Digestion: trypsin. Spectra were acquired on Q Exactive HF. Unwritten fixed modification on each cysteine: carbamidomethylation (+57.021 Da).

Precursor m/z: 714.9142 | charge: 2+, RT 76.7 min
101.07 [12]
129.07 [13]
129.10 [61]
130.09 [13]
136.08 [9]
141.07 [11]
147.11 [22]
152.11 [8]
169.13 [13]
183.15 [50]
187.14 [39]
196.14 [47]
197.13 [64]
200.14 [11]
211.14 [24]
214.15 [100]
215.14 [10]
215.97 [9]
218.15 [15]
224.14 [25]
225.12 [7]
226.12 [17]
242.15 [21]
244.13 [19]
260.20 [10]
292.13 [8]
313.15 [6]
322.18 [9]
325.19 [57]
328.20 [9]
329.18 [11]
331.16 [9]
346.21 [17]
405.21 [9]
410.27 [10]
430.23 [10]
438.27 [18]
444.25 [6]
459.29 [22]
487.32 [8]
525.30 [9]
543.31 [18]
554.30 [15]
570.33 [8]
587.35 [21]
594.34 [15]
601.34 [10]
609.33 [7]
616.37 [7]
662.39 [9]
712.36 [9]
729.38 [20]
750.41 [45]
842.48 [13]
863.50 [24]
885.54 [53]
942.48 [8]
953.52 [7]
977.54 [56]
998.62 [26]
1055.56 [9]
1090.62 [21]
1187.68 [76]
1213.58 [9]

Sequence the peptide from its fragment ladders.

Neutral mass 1427.814 Da (precursor m/z 714.9142, 2+).

The y-ion series, read from the C-terminus, with a start of 19.018 (water plus a proton):
y1 147.11: +128.09 = K
y2 218.15: +71.04 = A
y3 346.21: +128.06 = Q
y4 459.29: +113.08 = L/I
y5 587.35: +128.06 = Q
y6 750.41: +163.06 = Y
y7 863.50: +113.09 = L/I
y8 977.54: +114.04 = N
y9 1090.62: +113.08 = L/I
y10 1187.68: +97.06 = P
Final y -> MH+: 241.14 = a gap that could be L/I + Q

b series, reading in from the N-terminus, initial value a proton (1.007):
b2 242.15: +241.14 = a gap that could be L/I + Q
b 842.48: +600.33 = residues not identified by this step

Reading, N- to C-terminus: (241.14 Da)PLNLYQLQAK (unresolved stretches are given as masses). L = Leu or Ile.

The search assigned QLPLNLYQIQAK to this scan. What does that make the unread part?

The gap of 241.14 is QL, calculated 241.143.
Whole peptide: calculated 1427.814 Da, measured 1427.814.

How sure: very strong, 99%
Peaks accounted for: 101.07 is a1 | 129.10 is y1-H2O | 130.09 is y1-NH3 | 136.08 is Y immonium | 147.11 is y1 | 183.15 is internal LP-CO | 200.14 is y2-H2O | 211.14 is internal LP | 214.15 is a2 | 218.15 is y2 | 224.14 is b2-H2O | 225.12 is b2-NH3 | 242.15 is b2 | 292.13 is internal YQ | 322.18 is b3-NH3 | 325.19 is internal PLN | 328.20 is y3-H2O | 329.18 is y3-NH3 | 346.21 is y3 | 405.21 is internal LYQ | 438.27 is internal LPLN | 459.29 is y4 | 570.33 is y5-NH3 | 587.35 is y5 | 594.34 is y10²⁺ | 662.39 is b6-NH3 | 750.41 is y6 | 842.48 is b7 | 863.50 is y7 | 977.54 is y8 | 1090.62 is y9 | 1187.68 is y10
Another precursor seems to contribute: VSDKIGVIENLLK, charge 2, m/z 714.43; its peaks: 260.20 is y2 | 430.23 is b4 | 487.32 is y4 | 543.31 is b5 | 616.37 is y5 | 885.54 is y8 | 998.62 is y9